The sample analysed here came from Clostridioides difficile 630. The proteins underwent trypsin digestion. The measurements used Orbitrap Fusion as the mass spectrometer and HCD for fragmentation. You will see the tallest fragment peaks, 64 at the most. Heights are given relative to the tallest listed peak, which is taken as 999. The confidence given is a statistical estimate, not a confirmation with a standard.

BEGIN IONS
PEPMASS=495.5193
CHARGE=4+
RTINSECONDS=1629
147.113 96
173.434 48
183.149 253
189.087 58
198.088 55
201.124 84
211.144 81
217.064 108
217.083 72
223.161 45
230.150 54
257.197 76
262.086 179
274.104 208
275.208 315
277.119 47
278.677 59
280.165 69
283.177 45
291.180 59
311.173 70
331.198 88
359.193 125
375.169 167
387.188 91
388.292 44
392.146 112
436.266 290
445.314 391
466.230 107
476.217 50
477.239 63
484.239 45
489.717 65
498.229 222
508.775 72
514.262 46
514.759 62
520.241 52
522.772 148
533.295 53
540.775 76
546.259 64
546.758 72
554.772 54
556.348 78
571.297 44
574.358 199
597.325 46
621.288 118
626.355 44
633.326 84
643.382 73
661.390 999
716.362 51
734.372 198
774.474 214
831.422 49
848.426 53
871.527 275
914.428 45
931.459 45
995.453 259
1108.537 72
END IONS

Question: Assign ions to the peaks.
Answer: 147.113 is y1, 275.208 is y2, 388.292 is y3, 445.314 is y4, 223.161 is y4^2, 574.358 is y5, 661.390 is y6, 331.198 is y6^2, 774.474 is y7, 871.527 is y8, 436.266 is y8^2, 291.180 is y8^3, 262.086 is b2, 375.169 is b3, 476.217 is b4, 995.453 is b8, 498.229 is b8^2, 1108.537 is b9, 554.772 is b9^2, 257.197 is y2-H2O, 556.348 is y5-H2O, 278.677 is y5-H2O^2, 643.382 is y6-H2O, 198.088 is b2-CH4SO, 311.173 is b3-CH4SO, 931.459 is b8-CH4SO, 489.717 is b8-NH3^2, 546.259 is b9-NH3^2, 183.149 is int. LP-CO, 189.087 is int. SE-CO, 201.124 is int. IS, 211.144 is int. LP, 217.083 is int. SE, 230.150 is int. TK, 274.104 is int. SEG, 277.119 is int. FE, 387.188 is int. ISEG, 392.146 is int. FED, 484.239 is int. PISEG, 520.241 is int. KFED, 597.325 is int. PISEGI, 546.758 is b9-NH3^2 M+1

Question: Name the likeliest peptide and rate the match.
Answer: M[Oxidation]NITKFEDLPISEGIKK, 99%

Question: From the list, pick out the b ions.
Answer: b2, b3, b4, b8 and b9.